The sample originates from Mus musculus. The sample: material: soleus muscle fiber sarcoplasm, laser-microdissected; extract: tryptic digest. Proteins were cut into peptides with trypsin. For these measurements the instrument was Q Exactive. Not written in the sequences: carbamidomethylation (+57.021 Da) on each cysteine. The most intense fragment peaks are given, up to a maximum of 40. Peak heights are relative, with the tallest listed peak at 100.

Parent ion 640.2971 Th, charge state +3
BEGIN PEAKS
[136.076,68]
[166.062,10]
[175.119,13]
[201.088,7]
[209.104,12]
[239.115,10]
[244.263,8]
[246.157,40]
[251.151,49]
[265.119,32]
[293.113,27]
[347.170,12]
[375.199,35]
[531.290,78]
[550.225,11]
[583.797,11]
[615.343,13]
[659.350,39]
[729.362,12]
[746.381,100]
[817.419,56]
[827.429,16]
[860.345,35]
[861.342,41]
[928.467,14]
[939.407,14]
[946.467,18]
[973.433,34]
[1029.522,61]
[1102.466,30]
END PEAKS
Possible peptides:
1. YEETHAELEASQK[Formyl]EAR [0.90]
PTMs: formylation on K13
Mass error: -0.5 ppm
Share of listed intensity explained: 71%
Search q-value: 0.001
Taxon: Mus musculus
Measured neutral mass: 1917.869 Da
Order taken from the database: Y1-E2, E3-E7
Ion assignments: 136.08 [immonium Y] | 175.12 [y1] | 201.09 [int. AE] | 209.10 [int. HA] | 239.12 [int. TH] | 246.16 [y2] | 265.12 [a2] | 293.11 [b2] | 375.20 [y3] | 531.29 [y4] | 659.35 [y5] | 729.36 [y6-NH3] | 746.38 [y6] | 817.42 [y7] | 860.35 [b7] | 946.47 [y8] | 973.43 [b8] | 1102.47 [b9]